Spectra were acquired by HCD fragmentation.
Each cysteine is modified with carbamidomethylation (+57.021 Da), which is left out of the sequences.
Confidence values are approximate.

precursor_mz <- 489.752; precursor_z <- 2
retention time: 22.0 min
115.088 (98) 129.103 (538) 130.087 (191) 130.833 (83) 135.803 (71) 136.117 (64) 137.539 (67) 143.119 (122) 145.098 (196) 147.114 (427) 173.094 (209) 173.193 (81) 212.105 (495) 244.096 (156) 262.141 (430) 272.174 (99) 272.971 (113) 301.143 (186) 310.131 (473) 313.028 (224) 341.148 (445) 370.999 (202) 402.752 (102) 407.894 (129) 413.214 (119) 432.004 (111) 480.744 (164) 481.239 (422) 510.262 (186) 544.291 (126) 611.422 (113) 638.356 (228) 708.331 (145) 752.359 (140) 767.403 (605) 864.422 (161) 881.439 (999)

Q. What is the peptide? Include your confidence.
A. PNEKTFDK
Certainty: 0.99

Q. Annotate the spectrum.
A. 129.10 -> y1-H2O; 130.09 -> y1-NH3; 147.11 -> y1; 212.11 -> b2; 244.10 -> internal NE; 262.14 -> y2; 341.15 -> b3; 480.74 -> precursor-H2O++; 481.24 -> precursor-NH3++; 510.26 -> y4; 638.36 -> y5; 767.40 -> y6; 864.42 -> y7-NH3; 881.44 -> y7

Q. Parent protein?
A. Propionyl-CoA carboxylase alpha chain, mitochondrial (PCCA, P05165), residues 58 to 65.

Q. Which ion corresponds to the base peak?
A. At m/z 881.439: y7, corresponding to the last 7 residues (NEKTFDK), charge 1+.

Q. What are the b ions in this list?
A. b2 and b3.